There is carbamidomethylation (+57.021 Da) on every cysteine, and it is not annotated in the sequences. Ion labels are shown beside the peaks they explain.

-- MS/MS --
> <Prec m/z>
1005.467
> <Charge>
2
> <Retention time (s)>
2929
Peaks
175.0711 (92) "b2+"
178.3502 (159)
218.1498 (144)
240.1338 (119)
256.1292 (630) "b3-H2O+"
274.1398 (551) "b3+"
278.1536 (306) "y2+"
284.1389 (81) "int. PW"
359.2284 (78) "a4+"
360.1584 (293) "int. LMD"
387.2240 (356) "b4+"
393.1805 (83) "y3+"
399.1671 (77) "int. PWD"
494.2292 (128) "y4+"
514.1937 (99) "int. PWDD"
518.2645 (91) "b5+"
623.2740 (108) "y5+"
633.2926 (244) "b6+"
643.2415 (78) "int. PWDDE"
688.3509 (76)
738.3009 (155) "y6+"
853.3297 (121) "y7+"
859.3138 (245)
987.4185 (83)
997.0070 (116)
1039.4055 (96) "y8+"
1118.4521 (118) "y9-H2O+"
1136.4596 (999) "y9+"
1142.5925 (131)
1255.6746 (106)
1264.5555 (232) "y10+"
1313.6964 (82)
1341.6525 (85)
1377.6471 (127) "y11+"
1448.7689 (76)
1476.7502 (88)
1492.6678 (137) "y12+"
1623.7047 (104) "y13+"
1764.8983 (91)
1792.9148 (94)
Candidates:
- SSVLMDIKPWDDETDMK - very high
Modified residues: none
Molecular formula: C86H136N20O31S2
Theoretical neutral mass: 2008.9122 Da
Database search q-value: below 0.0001
Stretches of unproven order: M16-K17

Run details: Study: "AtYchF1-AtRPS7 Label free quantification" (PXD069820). This sample is of Arabidopsis thaliana origin. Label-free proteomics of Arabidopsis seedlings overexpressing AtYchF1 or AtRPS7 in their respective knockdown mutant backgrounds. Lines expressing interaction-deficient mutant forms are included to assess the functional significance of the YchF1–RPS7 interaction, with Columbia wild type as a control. Sample conditions: material: whole seedlings; time: 11 days old. enzyme=trypsin. Setup: Orbitrap Fusion Lumos, HCD.